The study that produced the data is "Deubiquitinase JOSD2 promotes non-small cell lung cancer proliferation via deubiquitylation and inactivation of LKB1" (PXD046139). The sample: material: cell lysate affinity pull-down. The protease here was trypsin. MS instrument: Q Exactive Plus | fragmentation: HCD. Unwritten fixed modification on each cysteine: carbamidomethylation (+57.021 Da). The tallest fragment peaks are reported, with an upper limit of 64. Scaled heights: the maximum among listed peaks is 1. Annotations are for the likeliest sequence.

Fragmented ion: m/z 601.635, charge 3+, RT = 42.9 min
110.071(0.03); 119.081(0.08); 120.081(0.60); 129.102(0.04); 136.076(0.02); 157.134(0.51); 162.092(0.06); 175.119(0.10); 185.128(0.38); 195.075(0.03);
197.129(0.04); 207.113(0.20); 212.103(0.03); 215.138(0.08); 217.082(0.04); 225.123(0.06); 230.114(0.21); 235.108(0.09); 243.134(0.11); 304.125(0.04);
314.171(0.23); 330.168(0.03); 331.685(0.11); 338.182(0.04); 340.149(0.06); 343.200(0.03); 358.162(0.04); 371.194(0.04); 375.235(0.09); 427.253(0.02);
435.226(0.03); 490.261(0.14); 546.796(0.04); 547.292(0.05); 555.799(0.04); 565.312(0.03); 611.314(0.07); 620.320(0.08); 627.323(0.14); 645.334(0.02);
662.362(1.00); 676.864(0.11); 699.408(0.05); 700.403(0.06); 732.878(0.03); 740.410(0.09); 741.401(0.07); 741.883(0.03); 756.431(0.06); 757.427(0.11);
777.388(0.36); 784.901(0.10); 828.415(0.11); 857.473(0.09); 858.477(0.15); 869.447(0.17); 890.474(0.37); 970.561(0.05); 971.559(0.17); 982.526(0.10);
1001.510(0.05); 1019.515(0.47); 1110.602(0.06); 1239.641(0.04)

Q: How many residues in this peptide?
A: Number of residues: 15.

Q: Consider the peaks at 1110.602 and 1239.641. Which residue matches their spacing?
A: The separation is 129.039, consistent with glutamate (E) at residue mass 129.043.

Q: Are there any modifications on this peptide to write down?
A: Affirmative: deamidation on N12.

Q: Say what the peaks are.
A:
175.119,y1+ +R
375.235,y3+ +SI
490.261,y4+ +N[Deamidated]
627.323,y5+ +H
740.410,y6+ +L
869.447,y7+ +E
435.226,y7++
982.526,y8+ +I
1110.602,y9+ +Q
555.799,y9++
1239.641,y10+ +E
620.320,y10++
676.864,y11++ +L
784.901,y13++ +SE
828.415,y14++ +S
235.108,b2+ +FS
546.796,y9-H2O++
547.292,y9-NH3++
611.314,y10-H2O++
732.878,y12-NH3++
304.125,b3-H2O+
207.113,a2+
330.168,int. SEL
371.194,int. LEQ
110.071,imm H
120.081,imm F

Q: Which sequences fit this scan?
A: FSSELEQIELHN[Deamidated]SIR (confidence 99%)